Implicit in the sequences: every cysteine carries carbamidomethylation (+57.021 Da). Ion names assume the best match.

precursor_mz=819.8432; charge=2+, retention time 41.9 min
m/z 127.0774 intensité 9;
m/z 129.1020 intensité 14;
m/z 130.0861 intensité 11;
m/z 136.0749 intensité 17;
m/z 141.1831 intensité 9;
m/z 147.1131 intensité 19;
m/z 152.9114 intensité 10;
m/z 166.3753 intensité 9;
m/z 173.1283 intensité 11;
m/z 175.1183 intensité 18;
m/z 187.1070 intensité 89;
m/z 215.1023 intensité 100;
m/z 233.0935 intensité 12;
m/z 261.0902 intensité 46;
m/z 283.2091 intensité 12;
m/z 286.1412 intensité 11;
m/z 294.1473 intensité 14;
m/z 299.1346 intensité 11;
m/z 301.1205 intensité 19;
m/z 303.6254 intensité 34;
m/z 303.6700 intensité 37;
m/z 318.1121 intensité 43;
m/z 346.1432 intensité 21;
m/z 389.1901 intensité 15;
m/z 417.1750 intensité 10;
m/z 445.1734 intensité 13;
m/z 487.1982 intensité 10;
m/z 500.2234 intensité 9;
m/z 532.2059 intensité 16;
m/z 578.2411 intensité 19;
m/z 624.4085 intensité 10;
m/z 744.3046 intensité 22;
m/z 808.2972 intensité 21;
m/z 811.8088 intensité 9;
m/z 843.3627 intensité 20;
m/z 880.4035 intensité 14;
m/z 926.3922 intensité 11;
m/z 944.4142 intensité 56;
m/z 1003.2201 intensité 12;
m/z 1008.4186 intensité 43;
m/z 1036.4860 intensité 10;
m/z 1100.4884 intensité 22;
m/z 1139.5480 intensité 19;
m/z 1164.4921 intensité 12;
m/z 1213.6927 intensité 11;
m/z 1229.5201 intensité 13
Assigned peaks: 147.1131 is y1, 294.1473 is y2, 578.2411 is y4, 808.2972 is y6, 1008.4186 is y8, 1164.4921 is y10, 215.1023 is b2, 346.1432 is b3, 532.2059 is b5, 129.1020 is y1-H2O, 130.0861 is y1-NH3, 843.3627 is y7-CH4SO, 944.4142 is y8-CH4SO, 187.1070 is a2, 286.1412 is int. EGV, 318.1121 is int. MEG
First choice: DVMEGVTVDDHM(ox)M(ox)K
Certainty: almost certain, 99%
Not ruled out: nothing close
Modifications: oxidation on M12 and oxidation on M13
Elemental formula: C65H107N17O26S3
Calculated monoisotopic mass: 1637.6735 Da
Backbone bonds with an ion: 9 of 13
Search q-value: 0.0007
Taxon: Homo sapiens
Order not fixed by the main ion series: D1-V2, T7-V8, H11-M12

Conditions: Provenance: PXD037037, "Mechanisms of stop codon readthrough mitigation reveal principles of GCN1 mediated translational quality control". The study covers Caenorhabditis elegans and Homo sapiens. Proteins were cut into peptides with trypsin. These are HCD spectra acquired on Q Exactive HF.